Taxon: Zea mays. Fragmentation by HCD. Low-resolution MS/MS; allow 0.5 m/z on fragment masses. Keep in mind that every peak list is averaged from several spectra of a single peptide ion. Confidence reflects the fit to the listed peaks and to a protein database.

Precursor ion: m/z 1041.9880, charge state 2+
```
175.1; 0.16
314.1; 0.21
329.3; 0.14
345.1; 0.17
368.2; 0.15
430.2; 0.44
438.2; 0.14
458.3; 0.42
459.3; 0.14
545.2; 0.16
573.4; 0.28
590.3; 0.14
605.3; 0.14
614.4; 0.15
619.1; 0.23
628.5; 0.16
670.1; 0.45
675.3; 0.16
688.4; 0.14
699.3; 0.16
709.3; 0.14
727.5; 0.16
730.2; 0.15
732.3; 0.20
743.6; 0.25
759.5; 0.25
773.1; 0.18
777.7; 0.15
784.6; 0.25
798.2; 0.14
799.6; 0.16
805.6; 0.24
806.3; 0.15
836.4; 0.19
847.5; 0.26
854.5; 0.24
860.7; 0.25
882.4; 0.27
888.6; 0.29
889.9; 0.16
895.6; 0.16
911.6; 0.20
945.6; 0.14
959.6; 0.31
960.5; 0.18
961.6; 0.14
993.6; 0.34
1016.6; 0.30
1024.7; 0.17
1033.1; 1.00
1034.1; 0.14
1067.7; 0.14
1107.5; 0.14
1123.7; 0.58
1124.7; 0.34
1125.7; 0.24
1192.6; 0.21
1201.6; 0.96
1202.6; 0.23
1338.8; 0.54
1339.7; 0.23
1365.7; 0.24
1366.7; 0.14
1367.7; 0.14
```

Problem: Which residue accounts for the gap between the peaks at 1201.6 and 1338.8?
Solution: They sit 137.2 apart, and that matches histidine (H) (residue mass 137.1).

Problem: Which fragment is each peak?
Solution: y1 +R = 175.1, y4 +AVL = 458.3, y5 +D = 573.4, y6 +D = 688.4, y7 +A = 759.5, y8 +E = 888.6, y9 +Q = 1016.6, y11 +GQ = 1201.6, y12 +H = 1338.8, y12^2 = 670.1, y15^2 +ASI = 805.6, b5 = 545.2, b8 +SIH = 882.4, b6-H2O = 614.4, a8 = 854.5, precursor-H2O^2 = 1033.1, y4 13C = 459.3, y11 13C = 1202.6, y12 13C = 1339.7

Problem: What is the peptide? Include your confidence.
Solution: ESEQASIHGQQEADDAVLR
Assignment confidence: very strong, 99%
Other contenders: nothing close

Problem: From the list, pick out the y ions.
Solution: y1, y4, y5, y6, y7, y8, y9, y11, y12 and y15.

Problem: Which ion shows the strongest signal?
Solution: What appears at m/z 1033.1 is precursor-H2O^2, namely the whole peptide after loss of water.